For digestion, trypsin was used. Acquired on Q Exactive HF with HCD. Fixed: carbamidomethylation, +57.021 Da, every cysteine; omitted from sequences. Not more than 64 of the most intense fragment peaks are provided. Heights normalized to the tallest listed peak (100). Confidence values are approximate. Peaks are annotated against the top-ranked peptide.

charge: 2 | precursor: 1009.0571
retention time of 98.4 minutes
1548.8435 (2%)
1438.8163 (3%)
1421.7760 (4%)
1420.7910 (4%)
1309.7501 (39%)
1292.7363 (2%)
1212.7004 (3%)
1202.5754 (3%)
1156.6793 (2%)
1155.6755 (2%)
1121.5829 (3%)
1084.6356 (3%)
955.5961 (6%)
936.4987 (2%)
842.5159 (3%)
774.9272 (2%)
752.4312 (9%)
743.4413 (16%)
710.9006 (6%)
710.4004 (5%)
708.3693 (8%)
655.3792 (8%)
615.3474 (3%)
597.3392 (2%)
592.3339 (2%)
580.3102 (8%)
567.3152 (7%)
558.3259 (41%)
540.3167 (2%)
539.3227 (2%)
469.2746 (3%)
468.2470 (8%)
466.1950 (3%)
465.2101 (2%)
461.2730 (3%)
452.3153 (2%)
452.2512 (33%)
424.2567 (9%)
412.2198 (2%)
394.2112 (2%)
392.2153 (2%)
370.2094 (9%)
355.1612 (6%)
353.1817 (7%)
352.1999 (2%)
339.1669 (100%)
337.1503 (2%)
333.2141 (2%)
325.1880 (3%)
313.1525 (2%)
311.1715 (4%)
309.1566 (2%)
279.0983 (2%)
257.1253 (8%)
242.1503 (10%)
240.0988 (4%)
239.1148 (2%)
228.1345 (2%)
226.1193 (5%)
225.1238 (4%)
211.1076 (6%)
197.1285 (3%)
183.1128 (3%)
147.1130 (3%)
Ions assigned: [(147.1130, "y1 +K"), (333.2141, "y3 +SV"), (461.2730, "y5 +GA"), (558.3259, "y6 +P"), (1292.7363, "y13"), (1420.7910, "y14 +Q"), (710.9006, "y14²⁺"), (1548.8435, "y15 +Q"), (774.9272, "y15²⁺"), (228.1345, "b2 +QV"), (469.2746, "b4 +QL"), (597.3392, "b5 +Q"), (540.3167, "y6-H2O"), (936.4987, "y18-NH3²⁺"), (211.1076, "b2-NH3"), (339.1669, "b3-NH3"), (452.2512, "b4-NH3"), (580.3102, "b5-NH3"), (708.3693, "b6-NH3"), (226.1193, "int PGA"), (242.1503, "int QL"), (257.1253, "int QQ"), (313.1525, "int PGAS"), (370.2094, "int QLQ"), (412.2198, "int PGASV")]
Peptide call: QVQLQQLGAELVKPGASVK plus an aluminium ion in place of three protons (+23.958 Da), site not determined 40%
Neutral mass: 2016.100 Da